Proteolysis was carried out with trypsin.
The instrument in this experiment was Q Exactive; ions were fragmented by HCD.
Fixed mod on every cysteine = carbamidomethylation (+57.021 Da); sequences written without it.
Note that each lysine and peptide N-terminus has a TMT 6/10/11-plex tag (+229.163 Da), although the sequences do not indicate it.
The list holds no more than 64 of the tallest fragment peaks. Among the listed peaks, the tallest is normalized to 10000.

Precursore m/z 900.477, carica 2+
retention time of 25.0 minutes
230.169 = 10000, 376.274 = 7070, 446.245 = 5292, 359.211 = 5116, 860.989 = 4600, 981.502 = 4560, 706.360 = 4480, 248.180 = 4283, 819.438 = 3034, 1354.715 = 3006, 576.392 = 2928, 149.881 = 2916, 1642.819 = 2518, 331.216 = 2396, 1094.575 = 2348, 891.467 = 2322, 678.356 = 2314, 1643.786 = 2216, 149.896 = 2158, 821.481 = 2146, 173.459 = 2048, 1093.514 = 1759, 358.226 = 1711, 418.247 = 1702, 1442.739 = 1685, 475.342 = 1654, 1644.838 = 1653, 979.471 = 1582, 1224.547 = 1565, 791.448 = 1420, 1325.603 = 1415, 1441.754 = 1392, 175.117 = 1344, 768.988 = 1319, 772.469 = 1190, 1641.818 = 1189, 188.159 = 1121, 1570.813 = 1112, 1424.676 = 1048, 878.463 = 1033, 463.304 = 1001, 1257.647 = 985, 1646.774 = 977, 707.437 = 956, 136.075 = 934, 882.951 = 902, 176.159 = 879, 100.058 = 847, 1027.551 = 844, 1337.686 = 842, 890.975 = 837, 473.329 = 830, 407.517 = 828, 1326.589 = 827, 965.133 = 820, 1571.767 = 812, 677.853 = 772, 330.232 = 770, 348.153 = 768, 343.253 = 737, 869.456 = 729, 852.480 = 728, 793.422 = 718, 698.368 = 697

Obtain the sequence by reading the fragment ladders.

Precursor m/z 900.477 at 2+ works out to 1798.939 Da neutral mass.

The y-ion series, read from the C-terminus, with a start of 19.018 (water plus a proton):
y1 376.274: +357.256 = K(+229.16)
y2 475.342: +99.068 = V
y3 576.392: +101.050 = T
y4 707.437: +131.045 = M
y5 821.481: +114.044 = N
y6 981.502: +160.021 = C(+57.02)
y7 1094.575: +113.073 = L/I
y8 1257.647: +163.072 = Y
y9 1354.715: +97.068 = P
y10 1441.754: +87.039 = S
From the last y ion up to MH+: 358.19 = E with the terminal +229.16

The b-ion series, read from the N-terminus, with a start of 1.007 (one proton):
b1 359.211: +358.204 = E with the terminal +229.16
b2 446.245: +87.034 = S
b4 706.360: +260.115 = a gap that could be L/I + M(+15.99), or P + Y
b5 819.438: +113.078 = L/I
b6 979.471: +160.033 = C(+57.02)
b7 1093.514: +114.043 = N
b8 1224.547: +131.033 = M
b9 1325.603: +101.056 = T
b10 1424.676: +99.073 = V
Step from the last b ion to MH+ less water: 357.26 = K(+229.16)

The match is the peptide ESPYICNMTVK. Its calculated mass is 1798.936 Da. Telling L from I takes more than these masses.

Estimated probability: 0.99
Ion assignments: immonium Y = 136.08 | intact tag = 230.17 | a1 = 331.22 | internal SPY = 348.15 | b1 = 359.21 | y1 = 376.27 | a2 = 418.25 | b2 = 446.25 | y2 = 475.34 | y3 = 576.39 | y9^2 = 677.85 | b4 = 706.36 | y4 = 707.44 | a5 = 791.45 | b5 = 819.44 | y5 = 821.48 | precursor-H2O^2 = 891.47 | b6 = 979.47 | y6 = 981.50 | b7 = 1093.51 | y7 = 1094.58 | b8 = 1224.55 | y8 = 1257.65 | b9 = 1325.60 | y9-NH3 = 1337.69 | y9 = 1354.72 | b10 = 1424.68 | y10 = 1441.75